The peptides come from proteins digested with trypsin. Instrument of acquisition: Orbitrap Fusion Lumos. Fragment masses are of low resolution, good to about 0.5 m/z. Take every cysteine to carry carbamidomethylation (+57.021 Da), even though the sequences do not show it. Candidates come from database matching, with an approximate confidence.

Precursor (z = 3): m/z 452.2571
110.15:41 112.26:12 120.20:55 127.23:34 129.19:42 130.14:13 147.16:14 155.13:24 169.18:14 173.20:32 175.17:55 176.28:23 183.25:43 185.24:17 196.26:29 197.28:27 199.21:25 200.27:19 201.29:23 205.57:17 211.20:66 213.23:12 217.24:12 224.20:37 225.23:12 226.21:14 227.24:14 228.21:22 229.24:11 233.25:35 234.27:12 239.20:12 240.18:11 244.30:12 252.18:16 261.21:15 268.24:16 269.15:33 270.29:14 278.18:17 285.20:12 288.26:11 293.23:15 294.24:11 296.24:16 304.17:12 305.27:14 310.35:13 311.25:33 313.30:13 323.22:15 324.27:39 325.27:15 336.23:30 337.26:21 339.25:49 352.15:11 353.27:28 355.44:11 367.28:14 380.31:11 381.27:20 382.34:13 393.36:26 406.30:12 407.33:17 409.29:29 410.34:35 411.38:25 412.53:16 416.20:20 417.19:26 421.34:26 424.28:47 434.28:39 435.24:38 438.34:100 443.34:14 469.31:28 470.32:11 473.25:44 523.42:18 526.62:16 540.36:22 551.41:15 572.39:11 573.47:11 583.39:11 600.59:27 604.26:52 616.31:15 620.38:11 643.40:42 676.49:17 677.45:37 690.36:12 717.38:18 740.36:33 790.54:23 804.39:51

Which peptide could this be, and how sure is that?
KVPIISLMHM(ox)GL (prob. 0.95)

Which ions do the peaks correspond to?
- immonium H, 110.15
- b2, 228.21
- y3, 336.23
- b4, 438.34
- y4, 473.25
- b5, 551.41
- y5, 604.26
- y6, 717.38
- y7, 804.39

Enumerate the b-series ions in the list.
b2, b4 and b5.

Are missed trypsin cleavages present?
1 left uncut: after K1.